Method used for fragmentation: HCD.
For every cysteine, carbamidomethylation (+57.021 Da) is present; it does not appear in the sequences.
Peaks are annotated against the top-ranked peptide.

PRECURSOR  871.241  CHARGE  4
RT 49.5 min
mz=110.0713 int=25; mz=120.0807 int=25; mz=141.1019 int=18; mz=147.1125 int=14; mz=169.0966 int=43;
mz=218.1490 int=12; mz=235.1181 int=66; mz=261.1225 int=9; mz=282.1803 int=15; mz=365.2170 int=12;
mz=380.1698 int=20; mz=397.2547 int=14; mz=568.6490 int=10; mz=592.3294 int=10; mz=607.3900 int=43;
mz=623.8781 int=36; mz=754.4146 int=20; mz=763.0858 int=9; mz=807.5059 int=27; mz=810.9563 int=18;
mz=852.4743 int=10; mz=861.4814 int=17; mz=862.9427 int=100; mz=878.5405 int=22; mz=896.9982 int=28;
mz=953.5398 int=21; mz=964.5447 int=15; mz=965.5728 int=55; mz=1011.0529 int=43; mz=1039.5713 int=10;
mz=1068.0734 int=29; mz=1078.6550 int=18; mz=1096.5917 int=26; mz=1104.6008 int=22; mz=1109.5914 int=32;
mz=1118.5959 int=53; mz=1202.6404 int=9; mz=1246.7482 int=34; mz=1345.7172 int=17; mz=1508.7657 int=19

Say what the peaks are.
y1 +K (147.1125), y3 +HI (397.2547), y5 +PI (607.3900), y7 +SL (807.5059), y8 +A (878.5405), y9 +S (965.5728), y10 +L (1078.6550), y12 +PA (1246.7482), y12^2+ (623.8781), b13^2+ (754.4146), b14^2+ +L (810.9563), b15^2+ +T (861.4814), b16^2+ +A (896.9982), b17^2+ +L (953.5398), b18^2+ +D (1011.0529), b19^2+ +G (1039.5713), b20^2+ +G (1068.0734), b21^2+ +T (1118.5959), b23^2+ +PA (1202.6404), b15-H2O^2+ (852.4743), b21-H2O^2+ (1109.5914), PA-CO internal (141.1019), PA internal (169.0966), PAL internal (282.1803), Imm-H (110.0713)

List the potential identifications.
ALDREREPSLQLVLTALDGGTPALSASLPIHIK
Match confidence: 99%
Lower-ranked matches: nothing close

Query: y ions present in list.
y1, y3, y5, y7, y8, y9, y10 and y12.

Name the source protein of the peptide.
Protocadherin gamma-C3 (PCDHGC3, Q9UN70), residues 201 to 233.